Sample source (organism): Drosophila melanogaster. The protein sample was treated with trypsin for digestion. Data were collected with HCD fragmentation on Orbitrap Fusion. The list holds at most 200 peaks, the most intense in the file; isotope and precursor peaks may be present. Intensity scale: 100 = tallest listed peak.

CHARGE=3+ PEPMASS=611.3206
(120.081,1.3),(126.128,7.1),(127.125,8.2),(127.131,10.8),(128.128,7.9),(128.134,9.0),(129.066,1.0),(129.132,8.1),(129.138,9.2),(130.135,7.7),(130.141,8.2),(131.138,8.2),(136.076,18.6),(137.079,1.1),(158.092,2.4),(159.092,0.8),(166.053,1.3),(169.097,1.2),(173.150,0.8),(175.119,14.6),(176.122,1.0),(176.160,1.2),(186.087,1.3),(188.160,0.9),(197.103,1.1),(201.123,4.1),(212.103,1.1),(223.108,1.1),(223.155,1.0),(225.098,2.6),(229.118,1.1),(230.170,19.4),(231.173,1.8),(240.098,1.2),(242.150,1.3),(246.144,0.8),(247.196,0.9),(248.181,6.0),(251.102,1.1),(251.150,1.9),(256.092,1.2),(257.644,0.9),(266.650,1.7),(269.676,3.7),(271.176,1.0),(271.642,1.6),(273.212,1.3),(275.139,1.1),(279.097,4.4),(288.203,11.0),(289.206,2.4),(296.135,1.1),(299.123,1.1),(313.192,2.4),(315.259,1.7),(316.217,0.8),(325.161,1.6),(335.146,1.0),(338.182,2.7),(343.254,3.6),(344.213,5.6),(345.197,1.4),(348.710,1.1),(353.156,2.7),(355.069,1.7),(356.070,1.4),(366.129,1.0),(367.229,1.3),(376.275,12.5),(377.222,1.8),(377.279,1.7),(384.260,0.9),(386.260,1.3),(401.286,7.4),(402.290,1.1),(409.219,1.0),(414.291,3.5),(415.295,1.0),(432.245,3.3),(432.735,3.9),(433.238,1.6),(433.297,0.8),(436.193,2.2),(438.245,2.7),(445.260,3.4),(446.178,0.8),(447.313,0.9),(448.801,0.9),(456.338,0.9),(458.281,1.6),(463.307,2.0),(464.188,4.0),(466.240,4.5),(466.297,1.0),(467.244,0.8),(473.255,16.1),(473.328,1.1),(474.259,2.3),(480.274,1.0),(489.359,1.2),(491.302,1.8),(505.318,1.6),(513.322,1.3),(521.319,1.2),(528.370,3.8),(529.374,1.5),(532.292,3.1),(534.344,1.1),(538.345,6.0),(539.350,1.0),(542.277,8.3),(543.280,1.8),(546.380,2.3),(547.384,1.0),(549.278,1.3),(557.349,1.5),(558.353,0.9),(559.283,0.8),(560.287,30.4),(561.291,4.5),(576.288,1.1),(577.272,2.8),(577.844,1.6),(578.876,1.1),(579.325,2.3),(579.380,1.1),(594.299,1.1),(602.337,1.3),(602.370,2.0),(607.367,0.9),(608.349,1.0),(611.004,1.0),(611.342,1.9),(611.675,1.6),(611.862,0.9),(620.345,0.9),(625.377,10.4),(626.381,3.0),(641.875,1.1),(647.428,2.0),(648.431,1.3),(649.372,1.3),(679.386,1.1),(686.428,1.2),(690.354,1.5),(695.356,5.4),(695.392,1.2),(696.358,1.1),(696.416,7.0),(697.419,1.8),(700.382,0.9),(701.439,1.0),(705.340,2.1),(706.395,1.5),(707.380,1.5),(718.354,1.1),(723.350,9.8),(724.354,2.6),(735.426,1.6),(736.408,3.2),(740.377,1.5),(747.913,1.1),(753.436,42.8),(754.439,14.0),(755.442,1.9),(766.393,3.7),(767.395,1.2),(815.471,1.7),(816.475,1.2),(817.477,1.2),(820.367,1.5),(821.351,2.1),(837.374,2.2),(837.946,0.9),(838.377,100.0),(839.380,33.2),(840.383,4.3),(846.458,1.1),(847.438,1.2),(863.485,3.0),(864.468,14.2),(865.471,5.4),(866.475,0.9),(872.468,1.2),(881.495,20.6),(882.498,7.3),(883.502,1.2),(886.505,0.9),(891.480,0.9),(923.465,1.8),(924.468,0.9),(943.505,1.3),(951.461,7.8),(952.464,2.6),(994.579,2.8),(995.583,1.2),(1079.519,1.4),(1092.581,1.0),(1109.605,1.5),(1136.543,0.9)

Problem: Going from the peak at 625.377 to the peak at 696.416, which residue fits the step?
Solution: gap=71.039; residue=alanine (A); residue mass=71.037

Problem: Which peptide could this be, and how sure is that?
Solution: (+229.16)-NESYDIQGASHLLR
Probability: 99%

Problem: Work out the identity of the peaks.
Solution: 175.119 [y(1)+ +R] | 288.203 [y(2)+ +L] | 401.286 [y(3)+ +L] | 538.345 [y(4)+ +H] | 269.676 [y(4)++] | 625.377 [y(5)+ +S] | 313.192 [y(5)++] | 696.416 [y(6)+ +A] | 348.710 [y(6)++] | 753.436 [y(7)+ +G] | 377.222 [y(7)++] | 881.495 [y(8)+ +Q] | 994.579 [y(9)+ +I] | 1109.605 [y(10)+ +D] | 344.213 [b(1)+ +(+229.16)-N] | 473.255 [b(2)+ +E] | 560.287 [b(3)+ +S] | 723.350 [b(4)+ +Y] | 838.377 [b(5)+ +D] | 951.461 [b(6)+ +I] | 1079.519 [b(7)+ +Q] | 1136.543 [b(8)+ +G] | 158.092 [y(1)-NH3+] | 271.176 [y(2)-NH3+] | 384.260 [y(3)-NH3+] | 521.319 [y(4)-NH3+] | 607.367 [y(5)-H2O+] | 608.349 [y(5)-NH3+] | 679.386 [y(6)-NH3+] | 735.426 [y(7)-H2O+] | 736.408 [y(7)-NH3+] | 863.485 [y(8)-H2O+] | 864.468 [y(8)-NH3+] | 432.245 [y(8)-H2O++] | 432.735 [y(8)-NH3++] | 1092.581 [y(10)-NH3+] | 542.277 [b(3)-H2O+] | 705.340 [b(4)-H2O+] | 820.367 [b(5)-H2O+] | 821.351 [b(5)-NH3+] | 316.217 [a(1)+] | 445.260 [a(2)+] | 532.292 [a(3)+] | 695.356 [a(4)+] | 923.465 [a(6)+] | 129.066 [GA internal] | 186.087 [QG internal] | 197.103 [SH-CO internal] | 201.123 [DI-CO internal] | 223.108 [SY-CO internal] | 223.155 [HL-CO internal] | 225.098 [SH internal] | 229.118 [DI internal] | 242.150 [IQ internal] | 251.102 [SY internal] | 251.150 [HL internal] | 279.097 [YD internal] | 296.135 [ASH internal] | 338.182 [SHL internal] | 353.156 [GASH internal] | 366.129 [SYD internal] | 409.219 [ASHL internal] | 136.076 [imm Y] | 230.170 [tag ion] | 126.128 [reporter] | 127.125 [reporter] | 127.131 [reporter] | 128.128 [reporter] | 128.134 [reporter] | 129.132 [reporter] | 129.138 [reporter] | 130.135 [reporter] | 130.141 [reporter] | 131.138 [reporter] | 137.079 [imm Y 13C] | 176.122 [y(1)+ 13C] | 231.173 [tag ion 13C] | 289.206 [y(2)+ 13C] | 402.290 [y(3)+ 13C] | 433.238 [y(8)-NH3++ 13C] | 474.259 [b(2)+ 13C] | 539.350 [y(4)+ 13C] | 543.280 [b(3)-H2O+ 13C] | 561.291 [b(3)+ 13C] | 626.381 [y(5)+ 13C] | 696.358 [a(4)+ 13C] | 697.419 [y(6)+ 13C] | 724.354 [b(4)+ 13C] | 754.439 [y(7)+ 13C] | 755.442 [y(7)+ 13C2] | 839.380 [b(5)+ 13C] | 840.383 [b(5)+ 13C2] | 865.471 [y(8)-NH3+ 13C] | 866.475 [y(8)-NH3+ 13C2] | 882.498 [y(8)+ 13C] | 883.502 [y(8)+ 13C2] | 924.468 [a(6)+ 13C] | 952.464 [b(6)+ 13C] | 995.583 [y(9)+ 13C]